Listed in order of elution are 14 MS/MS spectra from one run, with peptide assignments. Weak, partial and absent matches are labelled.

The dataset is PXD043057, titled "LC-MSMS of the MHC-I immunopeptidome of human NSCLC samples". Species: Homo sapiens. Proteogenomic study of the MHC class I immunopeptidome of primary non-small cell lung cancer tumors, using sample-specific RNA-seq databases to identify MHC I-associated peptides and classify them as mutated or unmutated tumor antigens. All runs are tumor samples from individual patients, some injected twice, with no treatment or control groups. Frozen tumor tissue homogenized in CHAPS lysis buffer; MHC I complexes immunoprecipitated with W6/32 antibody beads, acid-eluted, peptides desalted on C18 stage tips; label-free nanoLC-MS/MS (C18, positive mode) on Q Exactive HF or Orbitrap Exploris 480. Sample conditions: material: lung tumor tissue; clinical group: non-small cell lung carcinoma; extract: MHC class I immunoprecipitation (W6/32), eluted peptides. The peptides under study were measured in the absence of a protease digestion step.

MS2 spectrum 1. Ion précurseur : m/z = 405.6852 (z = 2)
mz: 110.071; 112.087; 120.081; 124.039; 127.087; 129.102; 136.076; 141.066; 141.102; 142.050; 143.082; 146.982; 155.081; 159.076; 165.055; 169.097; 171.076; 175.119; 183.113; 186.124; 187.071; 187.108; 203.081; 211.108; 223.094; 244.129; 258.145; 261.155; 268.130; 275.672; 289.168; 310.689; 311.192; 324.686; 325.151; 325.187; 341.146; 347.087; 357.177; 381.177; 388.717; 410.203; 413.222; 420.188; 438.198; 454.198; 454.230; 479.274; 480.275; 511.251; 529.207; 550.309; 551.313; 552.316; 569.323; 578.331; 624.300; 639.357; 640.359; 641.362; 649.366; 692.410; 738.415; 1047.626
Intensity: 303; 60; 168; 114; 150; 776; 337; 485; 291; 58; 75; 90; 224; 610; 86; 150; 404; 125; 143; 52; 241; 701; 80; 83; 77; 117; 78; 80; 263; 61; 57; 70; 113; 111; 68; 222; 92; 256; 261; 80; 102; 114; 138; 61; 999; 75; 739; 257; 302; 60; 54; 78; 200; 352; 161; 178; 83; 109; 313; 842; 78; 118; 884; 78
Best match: GEPGPEGPA (85%)
Error: +0.4 ppm
Interpreted peaks:
159.076  a2
169.097  y2-H2O
187.071  b2
187.108  y2
244.129  y3
341.146  b4
381.177  internal-EPGP
410.203  a5
420.188  b5-H2O
438.198  b5
624.300  y7

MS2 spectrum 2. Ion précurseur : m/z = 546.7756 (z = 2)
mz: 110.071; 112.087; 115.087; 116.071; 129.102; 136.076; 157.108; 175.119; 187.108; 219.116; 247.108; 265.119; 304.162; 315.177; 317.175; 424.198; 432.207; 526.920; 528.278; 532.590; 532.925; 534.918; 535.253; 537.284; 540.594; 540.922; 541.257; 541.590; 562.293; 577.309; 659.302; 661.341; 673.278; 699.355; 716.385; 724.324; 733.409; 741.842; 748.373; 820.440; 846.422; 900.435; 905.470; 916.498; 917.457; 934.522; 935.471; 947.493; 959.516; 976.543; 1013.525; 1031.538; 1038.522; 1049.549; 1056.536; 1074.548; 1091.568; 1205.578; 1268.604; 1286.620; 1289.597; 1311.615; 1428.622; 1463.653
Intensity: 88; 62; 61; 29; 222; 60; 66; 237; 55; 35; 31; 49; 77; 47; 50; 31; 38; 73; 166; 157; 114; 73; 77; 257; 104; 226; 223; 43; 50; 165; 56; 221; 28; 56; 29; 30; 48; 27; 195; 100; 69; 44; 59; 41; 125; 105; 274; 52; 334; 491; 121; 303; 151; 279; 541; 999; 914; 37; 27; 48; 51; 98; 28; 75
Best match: DTKSPQFNR (30%)
Interpreted peaks:
112.087  immonium R-NH3
157.108  y1-H2O
175.119  y1
432.207  b4
661.341  y5
748.373  y6
900.435  b8-H2O
959.516  y8-H2O

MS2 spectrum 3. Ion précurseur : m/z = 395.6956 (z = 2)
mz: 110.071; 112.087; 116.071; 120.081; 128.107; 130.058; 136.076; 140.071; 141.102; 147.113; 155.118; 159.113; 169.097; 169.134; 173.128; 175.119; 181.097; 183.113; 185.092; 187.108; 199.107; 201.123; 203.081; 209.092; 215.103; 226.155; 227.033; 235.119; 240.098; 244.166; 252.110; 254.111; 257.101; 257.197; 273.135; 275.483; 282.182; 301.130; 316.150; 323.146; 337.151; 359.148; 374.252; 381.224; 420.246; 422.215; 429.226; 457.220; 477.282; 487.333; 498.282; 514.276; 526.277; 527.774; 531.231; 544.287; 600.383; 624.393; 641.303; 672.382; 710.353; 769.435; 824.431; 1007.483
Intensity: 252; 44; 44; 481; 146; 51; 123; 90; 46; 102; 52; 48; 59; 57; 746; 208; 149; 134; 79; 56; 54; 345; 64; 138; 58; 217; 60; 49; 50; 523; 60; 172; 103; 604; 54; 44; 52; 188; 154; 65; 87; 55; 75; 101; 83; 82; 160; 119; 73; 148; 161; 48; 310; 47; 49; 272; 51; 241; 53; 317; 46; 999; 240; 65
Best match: no peptide assigned

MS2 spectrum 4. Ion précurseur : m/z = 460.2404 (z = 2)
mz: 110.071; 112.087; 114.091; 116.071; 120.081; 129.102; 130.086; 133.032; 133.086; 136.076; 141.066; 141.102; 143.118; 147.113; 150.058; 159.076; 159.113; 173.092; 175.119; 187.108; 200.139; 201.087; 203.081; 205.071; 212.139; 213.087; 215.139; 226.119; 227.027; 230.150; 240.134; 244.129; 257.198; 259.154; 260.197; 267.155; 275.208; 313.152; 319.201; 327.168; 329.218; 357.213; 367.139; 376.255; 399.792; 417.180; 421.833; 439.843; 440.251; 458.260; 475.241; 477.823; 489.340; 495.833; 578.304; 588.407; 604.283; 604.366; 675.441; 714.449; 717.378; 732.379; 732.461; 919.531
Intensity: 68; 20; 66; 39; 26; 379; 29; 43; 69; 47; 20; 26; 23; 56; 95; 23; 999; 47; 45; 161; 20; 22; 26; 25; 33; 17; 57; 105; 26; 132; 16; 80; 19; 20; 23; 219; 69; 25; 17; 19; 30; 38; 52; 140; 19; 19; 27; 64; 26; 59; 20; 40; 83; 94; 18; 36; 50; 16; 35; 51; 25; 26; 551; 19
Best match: none found
Some peaks fit a peptide that may have been co-isolated: SVGSVITKK (2+, m/z 459.78): y1 147.113, b2 187.108, b3 244.129, y2 275.208, y3 376.255, y4 489.340, y5 588.407, y6 675.441, y7 732.461

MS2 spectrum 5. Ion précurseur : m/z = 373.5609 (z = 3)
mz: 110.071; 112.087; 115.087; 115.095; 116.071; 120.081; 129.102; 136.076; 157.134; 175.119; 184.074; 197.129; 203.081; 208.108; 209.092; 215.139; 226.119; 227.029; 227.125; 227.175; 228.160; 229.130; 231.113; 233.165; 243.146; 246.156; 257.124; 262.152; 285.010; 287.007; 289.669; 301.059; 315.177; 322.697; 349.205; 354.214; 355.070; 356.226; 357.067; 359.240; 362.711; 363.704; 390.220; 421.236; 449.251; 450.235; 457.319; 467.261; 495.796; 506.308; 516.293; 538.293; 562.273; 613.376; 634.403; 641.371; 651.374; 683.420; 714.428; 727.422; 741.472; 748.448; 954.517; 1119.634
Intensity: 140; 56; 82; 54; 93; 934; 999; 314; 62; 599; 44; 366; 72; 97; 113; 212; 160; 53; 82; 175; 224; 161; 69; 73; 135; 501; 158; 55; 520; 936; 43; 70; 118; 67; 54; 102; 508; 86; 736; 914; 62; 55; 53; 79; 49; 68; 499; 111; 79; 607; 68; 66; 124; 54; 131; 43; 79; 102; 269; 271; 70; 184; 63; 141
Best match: EIKNKFLAR (90%)
Error: +0.1 ppm
Interpreted peaks:
112.087  immonium R-NH3
120.081  immonium F
175.119  y1
215.139  a2
229.130  y2-NH3
246.156  y2
359.240  y3
467.261  b4-H2O
506.308  y4
634.403  y5
748.448  y6

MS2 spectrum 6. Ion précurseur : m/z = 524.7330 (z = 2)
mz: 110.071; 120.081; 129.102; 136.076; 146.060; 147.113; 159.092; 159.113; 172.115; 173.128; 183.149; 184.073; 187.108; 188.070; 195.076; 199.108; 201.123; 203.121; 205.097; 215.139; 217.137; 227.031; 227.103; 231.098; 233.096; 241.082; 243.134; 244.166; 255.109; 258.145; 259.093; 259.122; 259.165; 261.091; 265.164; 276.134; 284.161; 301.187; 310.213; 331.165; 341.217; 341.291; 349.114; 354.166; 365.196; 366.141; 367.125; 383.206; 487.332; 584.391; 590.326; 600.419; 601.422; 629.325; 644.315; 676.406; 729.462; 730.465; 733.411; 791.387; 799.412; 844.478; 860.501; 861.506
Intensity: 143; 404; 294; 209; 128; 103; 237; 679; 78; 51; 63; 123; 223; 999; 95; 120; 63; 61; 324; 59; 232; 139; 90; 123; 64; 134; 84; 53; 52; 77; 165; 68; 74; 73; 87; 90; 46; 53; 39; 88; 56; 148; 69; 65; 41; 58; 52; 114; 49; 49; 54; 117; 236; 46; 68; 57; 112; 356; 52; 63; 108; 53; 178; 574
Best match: no reliable match

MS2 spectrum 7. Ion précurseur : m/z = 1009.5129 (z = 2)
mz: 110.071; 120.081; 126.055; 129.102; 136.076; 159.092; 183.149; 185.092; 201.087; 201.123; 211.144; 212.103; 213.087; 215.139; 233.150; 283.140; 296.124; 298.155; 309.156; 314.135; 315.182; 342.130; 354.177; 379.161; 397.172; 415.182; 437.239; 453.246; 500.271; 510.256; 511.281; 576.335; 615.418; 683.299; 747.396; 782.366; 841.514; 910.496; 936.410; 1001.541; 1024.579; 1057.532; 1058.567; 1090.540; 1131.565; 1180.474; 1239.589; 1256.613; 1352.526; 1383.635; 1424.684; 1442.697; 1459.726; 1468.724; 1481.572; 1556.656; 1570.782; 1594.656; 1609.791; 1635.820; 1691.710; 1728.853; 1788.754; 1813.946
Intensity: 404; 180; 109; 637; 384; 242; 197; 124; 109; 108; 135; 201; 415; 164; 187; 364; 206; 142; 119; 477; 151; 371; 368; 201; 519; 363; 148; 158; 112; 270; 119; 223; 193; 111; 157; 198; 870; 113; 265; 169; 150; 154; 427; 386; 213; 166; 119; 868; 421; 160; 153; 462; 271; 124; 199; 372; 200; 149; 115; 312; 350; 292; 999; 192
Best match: unidentified

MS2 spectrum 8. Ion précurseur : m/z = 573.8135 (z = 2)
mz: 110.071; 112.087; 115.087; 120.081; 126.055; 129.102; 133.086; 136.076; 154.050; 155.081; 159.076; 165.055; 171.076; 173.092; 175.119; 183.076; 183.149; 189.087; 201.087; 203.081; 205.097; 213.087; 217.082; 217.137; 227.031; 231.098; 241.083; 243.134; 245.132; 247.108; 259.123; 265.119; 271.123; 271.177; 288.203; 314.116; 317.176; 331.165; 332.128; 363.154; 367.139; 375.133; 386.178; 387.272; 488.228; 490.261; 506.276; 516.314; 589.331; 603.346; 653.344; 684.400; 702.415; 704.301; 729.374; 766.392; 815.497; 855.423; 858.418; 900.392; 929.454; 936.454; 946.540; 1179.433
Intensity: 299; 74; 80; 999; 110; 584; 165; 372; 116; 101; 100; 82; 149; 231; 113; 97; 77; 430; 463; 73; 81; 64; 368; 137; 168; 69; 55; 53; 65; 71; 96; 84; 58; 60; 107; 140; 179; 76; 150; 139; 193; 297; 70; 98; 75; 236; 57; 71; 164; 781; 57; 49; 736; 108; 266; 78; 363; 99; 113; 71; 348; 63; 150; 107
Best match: EAMLVSVERL (99%)
Error: +0.9 ppm
Interpreted peaks:
112.087  immonium R-NH3
173.092  a2
183.076  b2-H2O
201.087  b2
271.177  y2-NH3
288.203  y2
314.116  b3-H2O
332.128  b3
516.314  y4
603.346  y5
684.400  y6-H2O
702.415  y6
815.497  y7
946.540  y8
Likely interfering peptide: SEAEMRLFY (2+, m/z 573.27): b2 217.082, b6 704.301, y5 729.374, y6 858.418, y7 929.454

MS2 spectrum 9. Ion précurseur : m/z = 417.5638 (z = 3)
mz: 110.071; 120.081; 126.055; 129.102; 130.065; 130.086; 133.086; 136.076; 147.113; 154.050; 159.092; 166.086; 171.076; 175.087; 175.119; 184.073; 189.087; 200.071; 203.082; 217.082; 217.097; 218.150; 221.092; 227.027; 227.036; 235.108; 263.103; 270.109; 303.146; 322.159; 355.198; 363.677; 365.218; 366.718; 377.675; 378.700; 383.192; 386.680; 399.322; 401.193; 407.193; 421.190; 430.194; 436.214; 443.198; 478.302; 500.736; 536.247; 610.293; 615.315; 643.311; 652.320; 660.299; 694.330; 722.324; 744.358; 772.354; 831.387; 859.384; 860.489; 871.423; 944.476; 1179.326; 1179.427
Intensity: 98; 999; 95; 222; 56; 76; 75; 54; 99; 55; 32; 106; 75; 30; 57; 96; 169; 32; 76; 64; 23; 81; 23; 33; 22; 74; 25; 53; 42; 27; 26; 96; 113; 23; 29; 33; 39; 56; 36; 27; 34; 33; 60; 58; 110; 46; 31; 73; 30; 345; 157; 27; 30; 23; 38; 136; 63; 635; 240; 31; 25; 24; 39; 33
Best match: DFKPGDLIFAK (99%)
Error: -0.9 ppm
Interpreted peaks:
120.081  immonium F
129.102  y1-H2O
130.086  y1-NH3
147.113  y1
218.150  y2
235.108  a2
263.103  b2
270.109  internal-PGD
365.218  y3
383.192  internal-PGDL
478.302  y4
660.299  b6
860.489  y8

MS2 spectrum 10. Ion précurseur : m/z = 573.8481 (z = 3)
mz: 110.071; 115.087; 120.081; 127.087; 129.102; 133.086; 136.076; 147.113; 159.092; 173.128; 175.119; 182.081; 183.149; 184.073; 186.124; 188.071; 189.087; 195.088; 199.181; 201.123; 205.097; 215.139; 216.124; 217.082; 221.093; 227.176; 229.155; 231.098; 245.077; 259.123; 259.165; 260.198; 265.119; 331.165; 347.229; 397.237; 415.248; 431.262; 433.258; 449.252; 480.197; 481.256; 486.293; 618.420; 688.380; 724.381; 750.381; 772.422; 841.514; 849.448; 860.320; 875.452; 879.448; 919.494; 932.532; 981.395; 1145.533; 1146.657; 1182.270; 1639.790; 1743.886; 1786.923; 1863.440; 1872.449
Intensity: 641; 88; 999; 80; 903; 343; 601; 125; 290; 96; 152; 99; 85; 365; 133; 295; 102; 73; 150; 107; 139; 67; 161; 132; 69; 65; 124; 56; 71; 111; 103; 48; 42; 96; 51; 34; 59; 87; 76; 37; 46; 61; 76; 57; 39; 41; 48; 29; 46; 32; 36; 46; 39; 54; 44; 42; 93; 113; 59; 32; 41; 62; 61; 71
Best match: unknown

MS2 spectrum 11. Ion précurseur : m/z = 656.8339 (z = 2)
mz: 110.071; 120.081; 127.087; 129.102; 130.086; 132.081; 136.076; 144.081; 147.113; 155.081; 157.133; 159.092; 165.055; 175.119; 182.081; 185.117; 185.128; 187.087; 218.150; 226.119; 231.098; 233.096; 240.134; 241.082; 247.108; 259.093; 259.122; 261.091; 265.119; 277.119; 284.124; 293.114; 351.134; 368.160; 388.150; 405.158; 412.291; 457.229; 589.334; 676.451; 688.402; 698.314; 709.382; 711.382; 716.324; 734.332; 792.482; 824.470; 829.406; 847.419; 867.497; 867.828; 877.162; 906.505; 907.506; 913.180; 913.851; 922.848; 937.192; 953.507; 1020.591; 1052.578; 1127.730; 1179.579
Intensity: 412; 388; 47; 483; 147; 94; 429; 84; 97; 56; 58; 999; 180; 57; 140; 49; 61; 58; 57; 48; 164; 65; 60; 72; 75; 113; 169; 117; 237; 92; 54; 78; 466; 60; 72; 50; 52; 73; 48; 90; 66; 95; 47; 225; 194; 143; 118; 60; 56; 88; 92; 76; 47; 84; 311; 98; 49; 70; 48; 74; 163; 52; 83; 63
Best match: MEVELPYRYI (75%)
Interpreted peaks:
136.076  immonium Y
233.096  a2
261.091  b2
711.382  y5
824.470  y6
953.507  y7
1052.578  y8

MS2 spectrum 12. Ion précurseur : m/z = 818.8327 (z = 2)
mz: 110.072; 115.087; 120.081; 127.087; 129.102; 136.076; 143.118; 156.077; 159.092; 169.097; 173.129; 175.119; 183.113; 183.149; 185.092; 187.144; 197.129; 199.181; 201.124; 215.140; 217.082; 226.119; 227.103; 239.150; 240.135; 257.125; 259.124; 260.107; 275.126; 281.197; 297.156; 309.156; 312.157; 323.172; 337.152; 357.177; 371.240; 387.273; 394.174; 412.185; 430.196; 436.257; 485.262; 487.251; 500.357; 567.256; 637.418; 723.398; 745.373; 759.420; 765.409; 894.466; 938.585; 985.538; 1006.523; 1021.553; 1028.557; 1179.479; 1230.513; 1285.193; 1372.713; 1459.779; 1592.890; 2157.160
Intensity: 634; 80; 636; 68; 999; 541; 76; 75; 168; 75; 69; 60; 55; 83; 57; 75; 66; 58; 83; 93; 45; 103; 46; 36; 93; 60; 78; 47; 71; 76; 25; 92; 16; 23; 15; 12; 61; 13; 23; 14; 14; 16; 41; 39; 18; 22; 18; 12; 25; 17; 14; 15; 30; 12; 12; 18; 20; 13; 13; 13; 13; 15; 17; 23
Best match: no confident match

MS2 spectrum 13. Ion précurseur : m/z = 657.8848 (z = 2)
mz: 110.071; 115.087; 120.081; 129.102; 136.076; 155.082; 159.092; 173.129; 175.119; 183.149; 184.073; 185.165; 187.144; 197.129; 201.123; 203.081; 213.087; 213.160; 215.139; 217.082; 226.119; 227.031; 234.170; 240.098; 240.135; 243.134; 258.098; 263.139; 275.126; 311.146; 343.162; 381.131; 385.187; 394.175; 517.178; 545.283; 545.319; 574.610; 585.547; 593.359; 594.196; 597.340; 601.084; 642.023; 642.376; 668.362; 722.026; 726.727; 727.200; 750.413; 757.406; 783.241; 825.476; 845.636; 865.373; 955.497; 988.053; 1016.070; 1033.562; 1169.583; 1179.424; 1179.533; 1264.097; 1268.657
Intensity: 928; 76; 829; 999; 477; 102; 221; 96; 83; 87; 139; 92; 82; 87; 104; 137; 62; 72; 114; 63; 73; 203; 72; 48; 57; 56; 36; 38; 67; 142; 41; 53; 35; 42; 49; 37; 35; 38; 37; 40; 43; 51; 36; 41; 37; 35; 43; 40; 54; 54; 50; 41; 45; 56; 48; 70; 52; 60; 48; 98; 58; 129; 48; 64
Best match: no reliable match

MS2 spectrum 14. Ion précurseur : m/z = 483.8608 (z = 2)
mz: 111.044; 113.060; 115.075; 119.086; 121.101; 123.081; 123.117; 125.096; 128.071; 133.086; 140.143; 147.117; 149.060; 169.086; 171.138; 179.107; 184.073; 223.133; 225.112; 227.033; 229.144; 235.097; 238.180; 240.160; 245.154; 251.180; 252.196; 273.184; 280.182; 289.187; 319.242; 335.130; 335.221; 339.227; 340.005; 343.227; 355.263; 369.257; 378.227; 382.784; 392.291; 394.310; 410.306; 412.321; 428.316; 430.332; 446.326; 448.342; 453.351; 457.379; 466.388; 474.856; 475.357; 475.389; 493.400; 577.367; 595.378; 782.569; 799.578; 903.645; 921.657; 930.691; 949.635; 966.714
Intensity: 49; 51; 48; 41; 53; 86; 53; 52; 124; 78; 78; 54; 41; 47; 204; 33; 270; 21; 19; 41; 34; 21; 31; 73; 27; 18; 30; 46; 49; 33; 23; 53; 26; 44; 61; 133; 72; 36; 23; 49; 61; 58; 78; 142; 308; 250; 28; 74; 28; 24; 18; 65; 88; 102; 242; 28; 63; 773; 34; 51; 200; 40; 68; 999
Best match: not identified